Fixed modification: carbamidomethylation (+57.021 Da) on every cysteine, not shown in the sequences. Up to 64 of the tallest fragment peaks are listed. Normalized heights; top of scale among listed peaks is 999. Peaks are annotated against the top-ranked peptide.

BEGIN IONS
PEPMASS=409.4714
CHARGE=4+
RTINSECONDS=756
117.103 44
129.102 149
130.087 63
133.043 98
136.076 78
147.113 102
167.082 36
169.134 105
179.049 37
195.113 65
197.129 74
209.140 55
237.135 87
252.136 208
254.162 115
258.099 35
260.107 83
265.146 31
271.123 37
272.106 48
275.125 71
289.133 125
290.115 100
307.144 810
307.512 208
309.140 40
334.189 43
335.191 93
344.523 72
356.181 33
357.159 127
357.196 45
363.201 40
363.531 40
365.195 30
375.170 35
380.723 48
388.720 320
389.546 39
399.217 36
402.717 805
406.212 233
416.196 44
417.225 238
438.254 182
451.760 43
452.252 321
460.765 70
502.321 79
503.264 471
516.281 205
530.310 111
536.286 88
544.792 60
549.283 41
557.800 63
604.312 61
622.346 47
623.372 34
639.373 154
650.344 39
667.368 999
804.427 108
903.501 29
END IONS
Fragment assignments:
| m/z | ion |
|---|---|
| 147.113 | y1 |
| 307.144 | y2 |
| 406.212 | y3 |
| 503.264 | y4 |
| 252.136 | y4^2 |
| 604.312 | y5 |
| 254.162 | b2 |
| 417.225 | b3 |
| 530.310 | b4 |
| 667.368 | b5 |
| 334.189 | b5^2 |
| 804.427 | b6 |
| 402.717 | b6^2 |
| 903.501 | b7 |
| 452.252 | b7^2 |
| 516.281 | b8^2 |
| 344.523 | b8^3 |
| 129.102 | y1-18 |
| 130.087 | y1-17 |
| 289.133 | y2-18 |
| 290.115 | y2-17 |
| 237.135 | b2-17 |
| 399.217 | b3-18 |
| 650.344 | b5-17 |
| 557.800 | b9-18^2 |
| 639.373 | a5 |
| 169.134 | internal-PV-28 |
| 197.129 | internal-PV |
| 260.107 | internal-VC |
| 275.125 | internal-HH |
| 357.159 | internal-PVC |
| 365.195 | internal-HVQ |
| 133.043 | immonium C(cam) |
| 136.076 | immonium Y |
Proposed peptide: RPYIHHVQTPVCK (99%)
Modifications: only the fixed ones
Mass error: +3.3 ppm
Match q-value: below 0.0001
Order not shown by the fragments: R1-P2

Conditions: Enzyme used for proteolysis: trypsin. How were the ions fragmented? By HCD.